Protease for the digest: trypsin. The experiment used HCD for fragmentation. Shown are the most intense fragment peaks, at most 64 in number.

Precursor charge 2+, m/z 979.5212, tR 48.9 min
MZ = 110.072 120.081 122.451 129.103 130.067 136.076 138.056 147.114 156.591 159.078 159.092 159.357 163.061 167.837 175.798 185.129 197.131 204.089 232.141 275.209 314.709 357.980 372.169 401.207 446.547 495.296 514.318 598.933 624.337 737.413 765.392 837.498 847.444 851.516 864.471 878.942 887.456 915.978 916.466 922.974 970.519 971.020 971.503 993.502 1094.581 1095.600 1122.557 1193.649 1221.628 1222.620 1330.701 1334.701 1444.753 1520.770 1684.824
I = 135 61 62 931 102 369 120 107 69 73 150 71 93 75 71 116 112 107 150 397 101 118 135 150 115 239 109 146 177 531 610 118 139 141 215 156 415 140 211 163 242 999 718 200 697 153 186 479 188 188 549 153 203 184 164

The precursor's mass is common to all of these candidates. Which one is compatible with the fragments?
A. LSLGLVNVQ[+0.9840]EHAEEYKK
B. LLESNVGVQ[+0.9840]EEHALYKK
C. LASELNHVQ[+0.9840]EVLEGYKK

LASELNHVQ[+0.9840]EVLEGYKK, choice C.

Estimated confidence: 0.99
Peaks accounted for: 110.072: immonium H, 129.103: y1-H2O, 136.076: immonium Y, 147.114: y1, 159.078: internal-AS, 185.129: b2, 275.209: y2, 401.207: b4, 495.296: y4, 624.337: y5, 737.413: y6, 765.392: b7, 847.444: b8-NH3, 864.471: b8, 878.942: y15-NH3++, 887.456: y15++, 922.974: y16++, 970.519: precursor-H2O++, 971.020: precursor-NH3++, 993.502: b9, 1094.581: y9, 1122.557: b10, 1193.649: y10, 1221.628: b11, 1330.701: y11, 1334.701: b12, 1444.753: y12, 1520.770: b14